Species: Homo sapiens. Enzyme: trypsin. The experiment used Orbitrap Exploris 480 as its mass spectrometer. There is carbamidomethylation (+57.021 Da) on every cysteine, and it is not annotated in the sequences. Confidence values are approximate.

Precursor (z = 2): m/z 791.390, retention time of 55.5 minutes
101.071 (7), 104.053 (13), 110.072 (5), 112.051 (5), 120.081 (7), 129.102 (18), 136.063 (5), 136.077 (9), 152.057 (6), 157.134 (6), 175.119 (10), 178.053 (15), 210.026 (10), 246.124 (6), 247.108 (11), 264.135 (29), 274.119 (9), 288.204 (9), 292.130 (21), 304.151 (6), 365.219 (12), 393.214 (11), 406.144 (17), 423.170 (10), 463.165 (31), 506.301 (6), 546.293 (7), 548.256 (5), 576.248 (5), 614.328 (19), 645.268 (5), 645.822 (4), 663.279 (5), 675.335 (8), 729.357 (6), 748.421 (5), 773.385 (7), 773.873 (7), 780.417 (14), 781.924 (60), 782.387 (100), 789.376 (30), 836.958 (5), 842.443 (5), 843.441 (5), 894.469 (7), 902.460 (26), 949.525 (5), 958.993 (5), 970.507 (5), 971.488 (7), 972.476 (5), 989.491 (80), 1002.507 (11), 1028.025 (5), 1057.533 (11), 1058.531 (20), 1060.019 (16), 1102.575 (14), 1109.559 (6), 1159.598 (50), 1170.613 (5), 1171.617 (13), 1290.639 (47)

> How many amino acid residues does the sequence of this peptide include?
The peptide is 13 residues long.

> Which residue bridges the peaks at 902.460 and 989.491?
Gap 87.031: serine (S), residue mass 87.032.

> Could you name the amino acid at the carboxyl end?
R, that is, arginine.

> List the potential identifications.
QYMGLSLNEEEIR
Assignment confidence: 0.99

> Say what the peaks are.
782.387: prec-H2O++ | 989.491: y8 | 1159.598: y10 | 1290.639: y11 | 463.165: b4-NH3 | 789.376: y6 | 264.135: a2 | 902.460: y7 | 292.130: b2 | 406.144: b3-NH3 | 1102.575: y9 | 104.053: Imm-M | 175.119: y1 | 423.170: b3 | 274.119: b2-H2O | 136.077: Imm-Y | 288.204: y2 | 675.335: y5 | 971.488: y8-H2O | 101.071: a1 | 546.293: y4 | 576.248: b5-NH3 | 663.279: b6-NH3 | 645.822: y11++

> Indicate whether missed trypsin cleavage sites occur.
None were missed.

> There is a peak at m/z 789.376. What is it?
The peak at m/z 789.376 is assigned to y6, which represents the last 6 residues (NEEEIR), charge 1+.

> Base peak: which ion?
The peak at m/z 782.387 is the ion prec-H2O++, which here means the whole peptide after loss of water.